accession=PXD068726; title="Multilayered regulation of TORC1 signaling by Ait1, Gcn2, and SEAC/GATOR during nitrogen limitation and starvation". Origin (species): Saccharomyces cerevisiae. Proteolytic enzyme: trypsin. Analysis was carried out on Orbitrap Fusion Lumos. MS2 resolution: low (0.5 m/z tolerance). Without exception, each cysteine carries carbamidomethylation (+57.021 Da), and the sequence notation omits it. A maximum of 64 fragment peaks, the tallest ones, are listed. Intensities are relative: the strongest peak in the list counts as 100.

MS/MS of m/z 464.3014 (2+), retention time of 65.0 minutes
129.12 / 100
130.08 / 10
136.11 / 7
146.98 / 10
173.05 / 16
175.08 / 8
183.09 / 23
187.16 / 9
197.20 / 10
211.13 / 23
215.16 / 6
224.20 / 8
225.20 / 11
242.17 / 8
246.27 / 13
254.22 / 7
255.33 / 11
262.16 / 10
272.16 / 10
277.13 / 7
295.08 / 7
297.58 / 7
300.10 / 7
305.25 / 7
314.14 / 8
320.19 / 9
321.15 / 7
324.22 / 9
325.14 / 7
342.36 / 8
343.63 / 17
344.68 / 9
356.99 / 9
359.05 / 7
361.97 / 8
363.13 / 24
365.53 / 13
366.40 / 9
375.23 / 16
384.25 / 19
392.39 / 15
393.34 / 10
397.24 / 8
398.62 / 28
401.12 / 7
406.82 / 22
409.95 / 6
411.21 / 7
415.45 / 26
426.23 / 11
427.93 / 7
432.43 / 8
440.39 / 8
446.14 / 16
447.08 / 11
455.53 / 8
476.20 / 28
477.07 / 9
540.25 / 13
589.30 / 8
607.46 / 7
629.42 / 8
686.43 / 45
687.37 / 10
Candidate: KIPIITDK
Assignment confidence: 0.99
PTMs: none; Chemical formula: C43H78N10O12; Calculated mass: 926.5801 Da; Precursor error: +8.8 ppm; Matched intensity: 33%; Bonds covered: 6 of 7; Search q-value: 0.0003; Source protein: Valine--tRNA ligase, mitochondrial (VAS1, P07806); Organism: Saccharomyces cerevisiae
Fragment annotation:
129.12 / 100 [y(1)-18]
130.08 / 10 [?]
136.11 / 7 [?]
146.98 / 10 [y(1)]
173.05 / 16 [?]
175.08 / 8 [?]
183.09 / 23 [?]
187.16 / 9 [?]
197.20 / 10 [?]
211.13 / 23 [?]
215.16 / 6 [?]
224.20 / 8 [b(2)-18]
225.20 / 11 [b(2)-17]
242.17 / 8 [b(2)]
246.27 / 13 [?]
254.22 / 7 [?]
255.33 / 11 [?]
262.16 / 10 [y(2)]
272.16 / 10 [?]
277.13 / 7 [?]
295.08 / 7 [?]
297.58 / 7 [?]
300.10 / 7 [?]
305.25 / 7 [?]
314.14 / 8 [?]
320.19 / 9 [?]
321.15 / 7 [?]
324.22 / 9 [?]
325.14 / 7 [?]
342.36 / 8 [?]
343.63 / 17 [?]
344.68 / 9 [?]
356.99 / 9 [?]
359.05 / 7 [?]
361.97 / 8 [?]
363.13 / 24 [y(3)]
365.53 / 13 [?]
366.40 / 9 [?]
375.23 / 16 [?]
384.25 / 19 [?]
392.39 / 15 [?]
393.34 / 10 [?]
397.24 / 8 [?]
398.62 / 28 [?]
401.12 / 7 [?]
406.82 / 22 [?]
409.95 / 6 [?]
411.21 / 7 [?]
415.45 / 26 [?]
426.23 / 11 [?]
427.93 / 7 [?]
432.43 / 8 [?]
440.39 / 8 [?]
446.14 / 16 [?]
447.08 / 11 [?]
455.53 / 8 [parent-18(2+)]
476.20 / 28 [y(4)]
477.07 / 9 [y(4) M+1]
540.25 / 13 [?]
589.30 / 8 [y(5)]
607.46 / 7 [?]
629.42 / 8 [?]
686.43 / 45 [y(6)]
687.37 / 10 [y(6) M+1]